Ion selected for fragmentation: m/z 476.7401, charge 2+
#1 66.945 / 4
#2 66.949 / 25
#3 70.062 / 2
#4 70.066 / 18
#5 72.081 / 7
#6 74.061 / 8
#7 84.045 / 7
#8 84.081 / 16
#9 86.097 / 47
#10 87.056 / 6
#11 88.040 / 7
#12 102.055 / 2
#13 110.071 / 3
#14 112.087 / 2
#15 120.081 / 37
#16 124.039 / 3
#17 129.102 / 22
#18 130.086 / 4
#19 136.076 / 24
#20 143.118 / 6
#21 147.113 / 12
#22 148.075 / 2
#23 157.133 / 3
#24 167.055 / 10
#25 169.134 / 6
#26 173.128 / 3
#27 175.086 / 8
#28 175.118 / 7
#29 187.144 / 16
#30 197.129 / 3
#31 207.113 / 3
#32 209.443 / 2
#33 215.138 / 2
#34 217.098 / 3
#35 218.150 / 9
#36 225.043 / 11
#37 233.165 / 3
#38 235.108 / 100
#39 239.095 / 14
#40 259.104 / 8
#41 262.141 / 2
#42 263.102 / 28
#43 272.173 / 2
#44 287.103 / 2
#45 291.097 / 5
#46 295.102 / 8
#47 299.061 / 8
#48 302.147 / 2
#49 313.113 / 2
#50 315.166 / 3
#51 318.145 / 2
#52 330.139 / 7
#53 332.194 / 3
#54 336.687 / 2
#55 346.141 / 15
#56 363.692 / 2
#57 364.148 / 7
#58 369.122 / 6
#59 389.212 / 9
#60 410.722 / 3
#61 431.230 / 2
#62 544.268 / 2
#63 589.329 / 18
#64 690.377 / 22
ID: DFTISGNAK - 0.99
Calculated mass: 951.4662 Da | Precursor error: -0.5 ppm | Protein match: M28-family zinc peptidase (CCNA_03205, A0A0H3CE84) | Position in protein: 412-420 | Residues whose order the peaks leave open: D1-F2, I4-S5
Labelled peaks: 235.11 [a2]; 86.10 [imm. L/I]; 120.08 [imm. F]; 263.10 [b2]; 690.38 [y7]; 129.10 [y1-H2O]; 589.33 [y6]; 187.14 [int. TI-CO]; 84.08 [imm. K-NH3]; 346.14 [b3-H2O]; 147.11 [y1]; 218.15 [y2]; 389.21 [y4]; 259.10 [int. SGN]; 74.06 [imm. T]; 88.04 [a1]; 330.14 [int. SGNA]; 364.15 [b3]; 87.06 [imm. N]; 130.09 [y1-NH3]; 315.17 [y3-NH3]; 197.13 [int. TI-H2O]; 332.19 [y3]; 215.14 [int. TI]; 336.69 [y7-H2O++]

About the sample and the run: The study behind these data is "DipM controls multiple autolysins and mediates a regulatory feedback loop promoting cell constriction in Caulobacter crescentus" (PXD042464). The sample was taken from Caulobacter vibrioides. Recorded for this sample: strain: NA1000 derivative; material: cells; extract: anti-FLAG co-immunoprecipitation after formaldehyde crosslinking. Proteolysis: trypsin. Acquired on Q Exactive Plus with HCD.